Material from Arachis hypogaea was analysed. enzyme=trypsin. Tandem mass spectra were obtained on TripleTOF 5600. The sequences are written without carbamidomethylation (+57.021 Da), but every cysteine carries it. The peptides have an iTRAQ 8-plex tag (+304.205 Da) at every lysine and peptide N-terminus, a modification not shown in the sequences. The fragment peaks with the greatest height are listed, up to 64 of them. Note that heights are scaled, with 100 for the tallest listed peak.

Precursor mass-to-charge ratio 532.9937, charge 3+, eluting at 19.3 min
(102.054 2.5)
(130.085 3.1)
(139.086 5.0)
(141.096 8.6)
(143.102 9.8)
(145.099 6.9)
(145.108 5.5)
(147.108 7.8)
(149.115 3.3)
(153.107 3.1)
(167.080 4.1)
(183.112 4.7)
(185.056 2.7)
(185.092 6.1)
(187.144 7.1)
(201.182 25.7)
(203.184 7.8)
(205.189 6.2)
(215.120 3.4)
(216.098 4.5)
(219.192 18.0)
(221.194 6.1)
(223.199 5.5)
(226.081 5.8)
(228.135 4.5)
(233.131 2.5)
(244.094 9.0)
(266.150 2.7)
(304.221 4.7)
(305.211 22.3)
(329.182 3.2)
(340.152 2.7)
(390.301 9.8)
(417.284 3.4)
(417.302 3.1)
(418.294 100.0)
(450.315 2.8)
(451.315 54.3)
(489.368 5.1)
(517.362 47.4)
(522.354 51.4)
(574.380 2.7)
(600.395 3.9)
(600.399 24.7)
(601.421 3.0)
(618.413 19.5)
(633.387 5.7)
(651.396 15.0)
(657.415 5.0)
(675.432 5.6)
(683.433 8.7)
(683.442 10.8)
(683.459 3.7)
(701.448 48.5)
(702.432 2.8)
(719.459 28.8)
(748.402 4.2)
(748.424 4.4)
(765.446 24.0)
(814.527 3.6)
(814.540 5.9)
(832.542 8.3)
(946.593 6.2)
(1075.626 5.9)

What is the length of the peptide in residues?
It has 9 residues.

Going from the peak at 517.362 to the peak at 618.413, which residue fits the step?
The residue mass of threonine (T) is 101.048, which matches the gap of 101.051.

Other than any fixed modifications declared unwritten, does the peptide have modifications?
No, nothing to report.

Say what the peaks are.
y1 = 451.315, y2 = 522.354, y3 = 651.396, y4 = 765.446, b1 = 418.294, b2 = 517.362, b3 = 618.413, b4 = 719.459, b5 = 832.542, b6 = 946.593, b7 = 1075.626, y3-H2O = 633.387, b3-H2O = 600.399, b4-H2O = 701.448, b5-H2O = 814.540, a1 = 390.301, a2 = 489.368, internal-NE-CO = 216.098, internal-NE-H2O = 226.081, internal-LN = 228.135, internal-NE = 244.094, internal-TLN = 329.182, immonium E = 102.054, cleaved tag = 305.211

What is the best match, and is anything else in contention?
1. IVTTLNEAK [99%]